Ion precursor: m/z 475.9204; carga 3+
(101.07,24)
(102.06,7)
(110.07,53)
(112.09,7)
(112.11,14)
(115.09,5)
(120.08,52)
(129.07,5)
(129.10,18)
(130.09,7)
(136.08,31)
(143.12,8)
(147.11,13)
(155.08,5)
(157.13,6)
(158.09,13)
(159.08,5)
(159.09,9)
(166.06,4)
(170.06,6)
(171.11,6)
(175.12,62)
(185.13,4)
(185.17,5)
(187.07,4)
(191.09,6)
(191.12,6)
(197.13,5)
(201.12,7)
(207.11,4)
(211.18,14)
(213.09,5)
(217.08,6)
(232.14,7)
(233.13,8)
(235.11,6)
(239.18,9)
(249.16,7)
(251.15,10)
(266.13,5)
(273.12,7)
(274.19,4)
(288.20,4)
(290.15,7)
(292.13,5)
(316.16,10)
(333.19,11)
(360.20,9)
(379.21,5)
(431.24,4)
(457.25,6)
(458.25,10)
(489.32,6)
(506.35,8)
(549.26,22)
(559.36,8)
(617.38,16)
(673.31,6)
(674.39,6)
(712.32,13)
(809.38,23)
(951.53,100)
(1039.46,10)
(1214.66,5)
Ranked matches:
1. (+26)-VLIHQPYSETGR [85%]
Modifications: an acetaldehyde adduct on the N-terminus
Precursor error: -1.3 ppm
Protein match: ATP-dependent Clp protease proteolytic subunit (clpP2, A0ABY3Z684)
Residues: 147-158
Taxon: Streptomyces rimosus
Measured neutral mass: 1424.739 Da
Stretches of unproven order: V1-L2, I3-H4, S8-E9
Peak labels: 101.07 -> Imm-Q | 102.06 -> Imm-E | 110.07 -> Imm-H | 112.09 -> Imm-R-NH3 | 136.08 -> Imm-Y | 158.09 -> y1-NH3 | 175.12 -> y1 | 211.18 -> a2 | 232.14 -> y2 | 239.18 -> b2 | 266.13 -> y5-H2O^2 | 316.16 -> y3-NH3 | 333.19 -> y3 | 379.21 -> internal IHQ | 489.32 -> b4 | 549.26 -> y5 | 617.38 -> b5 | 712.32 -> y6 | 809.38 -> y7

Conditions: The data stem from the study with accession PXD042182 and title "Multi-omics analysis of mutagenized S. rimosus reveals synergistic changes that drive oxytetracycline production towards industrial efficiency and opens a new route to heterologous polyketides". The specimen is from Streptomyces rimosus subsp. rimosus. Conditions of this sample: material: cells. The protease used was trypsin. The data come from Q Exactive HF. Processing: isotope clusters collapsed and converted to charge 1; other peaks left as measured.